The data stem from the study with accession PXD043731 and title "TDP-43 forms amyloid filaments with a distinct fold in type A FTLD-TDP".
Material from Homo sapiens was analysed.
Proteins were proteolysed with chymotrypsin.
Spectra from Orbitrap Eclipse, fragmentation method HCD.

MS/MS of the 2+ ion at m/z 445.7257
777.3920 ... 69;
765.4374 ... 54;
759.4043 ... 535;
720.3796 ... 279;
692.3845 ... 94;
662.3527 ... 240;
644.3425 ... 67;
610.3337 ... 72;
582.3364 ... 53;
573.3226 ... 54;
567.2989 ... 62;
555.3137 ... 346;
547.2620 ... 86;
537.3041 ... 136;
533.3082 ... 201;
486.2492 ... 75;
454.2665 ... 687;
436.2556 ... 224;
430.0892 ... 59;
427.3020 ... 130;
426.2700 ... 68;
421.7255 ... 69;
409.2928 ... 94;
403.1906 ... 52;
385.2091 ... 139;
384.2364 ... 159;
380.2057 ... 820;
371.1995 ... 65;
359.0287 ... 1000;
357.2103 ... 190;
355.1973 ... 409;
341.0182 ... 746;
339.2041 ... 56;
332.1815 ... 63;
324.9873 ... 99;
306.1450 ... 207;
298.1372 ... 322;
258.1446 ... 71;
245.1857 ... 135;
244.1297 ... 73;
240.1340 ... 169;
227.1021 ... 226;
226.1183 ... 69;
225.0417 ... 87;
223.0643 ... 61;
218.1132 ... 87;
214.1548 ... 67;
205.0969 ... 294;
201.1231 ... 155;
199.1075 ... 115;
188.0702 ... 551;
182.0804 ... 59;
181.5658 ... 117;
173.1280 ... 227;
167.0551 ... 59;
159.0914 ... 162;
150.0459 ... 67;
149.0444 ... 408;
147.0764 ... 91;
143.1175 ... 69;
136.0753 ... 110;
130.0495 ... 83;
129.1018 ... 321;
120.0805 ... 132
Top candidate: MPEKVTW
ID confidence: probable, 95%
Share of listed intensity explained: 34%
Bonds covered: 5 of 6
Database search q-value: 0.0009
From protein: Large ribosomal subunit protein eL19 (RPL19, P84098)
Specificity: one end was not made by the enzyme
Labelled peaks: imm(W) at 159.09, y1 at 205.10, y2 at 306.15, PEK internal at 355.20, y6-H2O++ at 371.20, y6++ at 380.21, PEKV internal at 454.27, y4 at 533.31, PEKVT internal at 555.31, b5-H2O at 567.30, y5-H2O at 644.34, y5 at 662.35, y6 at 759.40